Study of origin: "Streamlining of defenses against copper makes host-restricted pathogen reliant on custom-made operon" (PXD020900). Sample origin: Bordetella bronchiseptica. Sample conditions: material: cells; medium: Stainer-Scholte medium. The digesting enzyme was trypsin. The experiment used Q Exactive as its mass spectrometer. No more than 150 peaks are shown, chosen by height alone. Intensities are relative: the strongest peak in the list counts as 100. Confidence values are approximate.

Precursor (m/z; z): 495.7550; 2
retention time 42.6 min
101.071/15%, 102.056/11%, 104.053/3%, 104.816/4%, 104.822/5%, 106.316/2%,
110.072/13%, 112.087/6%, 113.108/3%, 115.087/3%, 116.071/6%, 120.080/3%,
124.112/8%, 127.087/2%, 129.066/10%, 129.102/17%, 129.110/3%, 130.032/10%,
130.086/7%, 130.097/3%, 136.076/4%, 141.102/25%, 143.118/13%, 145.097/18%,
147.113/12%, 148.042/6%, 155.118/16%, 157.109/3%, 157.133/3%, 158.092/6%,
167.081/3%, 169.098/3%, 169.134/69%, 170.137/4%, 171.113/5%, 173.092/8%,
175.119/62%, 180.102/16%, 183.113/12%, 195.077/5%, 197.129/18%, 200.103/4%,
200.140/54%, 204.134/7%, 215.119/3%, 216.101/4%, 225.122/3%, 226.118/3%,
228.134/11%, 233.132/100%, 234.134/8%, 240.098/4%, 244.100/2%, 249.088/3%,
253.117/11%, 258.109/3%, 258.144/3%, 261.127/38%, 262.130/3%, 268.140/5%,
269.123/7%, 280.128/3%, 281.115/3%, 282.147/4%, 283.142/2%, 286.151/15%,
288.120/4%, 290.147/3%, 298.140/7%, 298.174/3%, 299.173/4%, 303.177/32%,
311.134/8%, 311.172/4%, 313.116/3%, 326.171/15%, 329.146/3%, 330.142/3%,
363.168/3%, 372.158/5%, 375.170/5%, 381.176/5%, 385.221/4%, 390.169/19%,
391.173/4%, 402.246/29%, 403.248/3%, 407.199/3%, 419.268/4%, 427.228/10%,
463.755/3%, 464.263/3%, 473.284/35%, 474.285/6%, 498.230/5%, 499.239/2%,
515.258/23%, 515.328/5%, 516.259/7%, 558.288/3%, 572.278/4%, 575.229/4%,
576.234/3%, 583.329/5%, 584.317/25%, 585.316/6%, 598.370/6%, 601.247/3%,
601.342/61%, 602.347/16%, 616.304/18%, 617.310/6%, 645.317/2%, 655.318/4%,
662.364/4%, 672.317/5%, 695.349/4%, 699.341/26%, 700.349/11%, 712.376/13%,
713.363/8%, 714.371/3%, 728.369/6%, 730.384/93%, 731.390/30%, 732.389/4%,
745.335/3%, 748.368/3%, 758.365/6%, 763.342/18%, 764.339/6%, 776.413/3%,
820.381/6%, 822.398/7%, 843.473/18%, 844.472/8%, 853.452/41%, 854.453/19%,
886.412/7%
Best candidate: M[+15.9949]LEQAVQR (prob. 0.99)
PTMs: oxidation on M1 | Chemical formula: C40H71N13O14S | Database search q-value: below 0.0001 | From protein: Transcriptional regulatory protein FixJ (L490_2333, A0ABR4RE92) | Taxon: Bordetella bronchiseptica | Measured neutral mass: 989.495 Da | Order taken from the database: none
Ion assignments:
- 101.071: Imm-Q
- 102.056: Imm-E
- 104.053: Imm-M
- 112.087: Imm-R-NH3
- 143.118: int AV-CO
- 157.109: y1-H2O
- 158.092: y1-NH3
- 171.113: int AV
- 175.119: y1
- 197.129: b2-CH4SO
- 200.103: int QA
- 200.140: int VQ-CO
- 228.134: int VQ
- 233.132: a2
- 234.134: a2 iso1
- 240.098: int EQ-H2O
- 258.109: int EQ
- 261.127: b2
- 262.130: b2 iso1
- 286.151: y2-NH3
- 299.173: int QAV
- 303.177: y2
- 311.134: int EQA-H2O
- 326.171: b3-CH4SO
- 329.146: int EQA
- 372.158: b3-H2O
- 385.221: y3-NH3
- 390.169: b3
- 391.173: b3 iso1
- 402.246: y3
- 403.248: y3 iso1
- 427.228: int QAVQ
- 463.755: precursor-CH4SO++
- 473.284: y4
- 474.285: y4 iso1
- 584.317: y5-NH3
- 585.316: y5-NH3 iso1
- 601.342: y5
- 602.347: y5 iso1
- 712.376: y6-H2O
- 713.363: y6-NH3
- 714.371: y6-NH3 iso1
- 730.384: y6
- 731.390: y6 iso1
- 732.389: y6 iso2
- 843.473: y7
- 844.472: y7 iso1